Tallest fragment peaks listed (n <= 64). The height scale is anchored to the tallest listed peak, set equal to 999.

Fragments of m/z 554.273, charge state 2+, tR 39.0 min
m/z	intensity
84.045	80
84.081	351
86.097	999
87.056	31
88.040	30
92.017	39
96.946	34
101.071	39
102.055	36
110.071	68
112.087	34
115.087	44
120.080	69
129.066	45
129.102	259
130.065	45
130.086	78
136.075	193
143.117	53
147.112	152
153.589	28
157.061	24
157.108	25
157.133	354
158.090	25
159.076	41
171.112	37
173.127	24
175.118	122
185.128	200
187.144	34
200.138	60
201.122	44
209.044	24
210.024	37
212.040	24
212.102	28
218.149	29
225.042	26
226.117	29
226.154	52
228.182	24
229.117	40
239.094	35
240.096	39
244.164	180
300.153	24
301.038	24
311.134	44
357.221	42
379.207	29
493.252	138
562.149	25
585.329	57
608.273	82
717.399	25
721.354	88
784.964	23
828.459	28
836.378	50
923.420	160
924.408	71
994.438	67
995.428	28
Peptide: LASDIDNGFR
How sure: almost certain
Modified residues: none | Elemental formula: C47H74N14O17 | Calculated mass: 1106.5356 Da | Matched intensity: 52% | Bonds covered: 7 of 9 | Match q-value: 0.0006 | Source protein: CHASE3 domain-containing protein (NITMOv2_4532, A0A0K2GJ01) | Protein positions: 59-68 | Taxon: Nitrospira moscoviensis | Observed mass: 1106.531 Da | Residues whose order the peaks leave open: L1-A2, G8-F9
Ions assigned:
86.097	L/I immonium
87.056	N immonium
88.040	D immonium
112.087	R-NH3 immonium
120.080	F immonium
157.108	y1-H2O
157.133	a2
158.090	y1-NH3
159.076	internal AS
175.118	y1
185.128	b2
201.122	internal DI-CO
229.117	internal DI
244.164	a3
379.207	y3
493.252	y4
608.273	y5
721.354	y6
836.378	y7
923.420	y8

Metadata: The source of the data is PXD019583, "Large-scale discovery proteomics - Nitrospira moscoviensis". Taxon: Nitrospira moscoviensis. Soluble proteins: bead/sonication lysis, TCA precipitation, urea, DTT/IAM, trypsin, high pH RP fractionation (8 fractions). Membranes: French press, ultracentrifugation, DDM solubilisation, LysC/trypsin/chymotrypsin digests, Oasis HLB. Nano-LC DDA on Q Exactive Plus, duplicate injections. The sample: run type: fraction series; strain: M-1; genome: NZ_CP011801.1; material: cells; medium: NOB mineral salts medium with nitrite; setting: membrane bioreactor, steady state; extract: soluble protein fraction, high pH reversed-phase fractionated; fraction: high pH fraction 3. Cleavage enzyme: trypsin.